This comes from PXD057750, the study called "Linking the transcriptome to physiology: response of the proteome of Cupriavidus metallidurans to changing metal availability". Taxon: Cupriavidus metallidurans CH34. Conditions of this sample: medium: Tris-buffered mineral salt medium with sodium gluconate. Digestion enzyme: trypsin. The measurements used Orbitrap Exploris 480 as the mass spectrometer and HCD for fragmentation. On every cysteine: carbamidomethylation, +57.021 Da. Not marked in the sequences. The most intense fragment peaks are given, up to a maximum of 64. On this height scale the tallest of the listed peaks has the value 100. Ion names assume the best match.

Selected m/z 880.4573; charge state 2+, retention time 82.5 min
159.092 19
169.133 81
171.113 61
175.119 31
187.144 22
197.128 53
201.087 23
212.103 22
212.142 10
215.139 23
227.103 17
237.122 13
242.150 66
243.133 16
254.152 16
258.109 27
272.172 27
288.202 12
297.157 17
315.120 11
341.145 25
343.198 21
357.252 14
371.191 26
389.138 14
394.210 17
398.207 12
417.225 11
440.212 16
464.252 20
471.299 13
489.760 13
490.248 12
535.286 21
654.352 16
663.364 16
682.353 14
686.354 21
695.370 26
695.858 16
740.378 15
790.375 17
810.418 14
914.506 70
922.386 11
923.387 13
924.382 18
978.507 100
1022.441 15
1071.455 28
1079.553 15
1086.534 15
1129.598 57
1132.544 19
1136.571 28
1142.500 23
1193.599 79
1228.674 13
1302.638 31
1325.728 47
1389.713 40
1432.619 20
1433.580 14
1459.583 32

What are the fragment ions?
b2 (171.113), b3 (242.150), PVG internal (254.152), GAE internal (258.109), PAQ internal (297.157), a4 (343.198), b4 (371.191), y4 (464.252), y9++ (489.760), y5 (535.286), y14-CH4SO++ (663.364), y6 (682.353), y14-H2O++ (686.354), y14++ (695.370), y7 (810.418), y9-CH4SO (914.506), y9 (978.507), y10 (1079.553), y12-CH4SO (1129.598), y11 (1136.571), y12 (1193.599), y13-CH4SO (1228.674), y14-CH4SO (1325.728), y14 (1389.713)

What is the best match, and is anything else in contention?
LGAEPVGGTPAQFAAM(ox)VK
Posterior probability: 0.99

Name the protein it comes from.
Extra-cytoplasmic Solute Receptor protein (bug, Q1LQ67), residues 290 to 307.

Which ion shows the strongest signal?
That's y9 at m/z 978.507, in other words the last 9 residues (PAQFAAMVK), charge 1+.

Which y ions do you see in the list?
y4, y5, y6, y7, y9, y10, y11, y12 and y14.

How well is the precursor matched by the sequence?
We calculate m/z 880.4560, so the error is +1.5 ppm.